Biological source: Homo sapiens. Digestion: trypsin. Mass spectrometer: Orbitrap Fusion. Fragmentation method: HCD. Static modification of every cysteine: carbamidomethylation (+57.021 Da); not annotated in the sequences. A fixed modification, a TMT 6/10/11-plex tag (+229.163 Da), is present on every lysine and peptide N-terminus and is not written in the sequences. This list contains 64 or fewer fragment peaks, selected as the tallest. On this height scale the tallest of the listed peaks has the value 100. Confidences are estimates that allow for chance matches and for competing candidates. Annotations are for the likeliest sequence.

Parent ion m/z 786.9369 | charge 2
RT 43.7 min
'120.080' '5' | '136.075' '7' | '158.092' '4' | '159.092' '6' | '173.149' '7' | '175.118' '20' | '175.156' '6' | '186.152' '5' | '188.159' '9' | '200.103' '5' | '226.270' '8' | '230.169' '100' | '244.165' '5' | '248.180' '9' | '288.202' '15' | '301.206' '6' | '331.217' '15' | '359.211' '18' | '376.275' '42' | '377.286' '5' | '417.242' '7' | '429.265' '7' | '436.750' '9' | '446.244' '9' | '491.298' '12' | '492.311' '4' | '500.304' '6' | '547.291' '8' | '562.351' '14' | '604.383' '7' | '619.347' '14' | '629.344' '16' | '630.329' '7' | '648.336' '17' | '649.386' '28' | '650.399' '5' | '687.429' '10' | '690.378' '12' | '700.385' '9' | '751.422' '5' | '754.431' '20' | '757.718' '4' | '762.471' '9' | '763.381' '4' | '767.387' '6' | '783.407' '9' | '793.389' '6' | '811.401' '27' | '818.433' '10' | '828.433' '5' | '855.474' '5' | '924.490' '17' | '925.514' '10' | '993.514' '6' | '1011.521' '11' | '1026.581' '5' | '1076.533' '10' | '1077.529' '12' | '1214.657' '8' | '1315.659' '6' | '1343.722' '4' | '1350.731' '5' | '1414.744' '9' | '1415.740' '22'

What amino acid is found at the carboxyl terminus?
Lysine, i.e. K.

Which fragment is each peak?
136.08 (immonium Y), 159.09 (immonium W), 230.17 (intact tag), 331.22 (a(1)), 359.21 (b(1)), 376.28 (y(1)), 446.24 (b(2)), 547.29 (b(3)), 562.35 (y(2)), 630.33 (b(4)-H2O), 648.34 (b(4)), 649.39 (y(3)), 762.47 (y(4)), 783.41 (a(5)), 793.39 (b(5)-H2O), 811.40 (b(5)), 924.49 (b(6)), 993.51 (b(7)-H2O), 1011.52 (b(7)), 1026.58 (y(6)), 1214.66 (y(8))

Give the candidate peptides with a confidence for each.
ESTTYISWK, probability 99%

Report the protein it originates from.
Intermembrane lipid transfer protein VPS13C (VPS13C, Q709C8), residues 2604 to 2612.

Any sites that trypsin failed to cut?
Missed sites: 0.

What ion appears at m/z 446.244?
m/z 446.244 is assigned as b(2), that is, the first 2 residues (ES), charge 1+.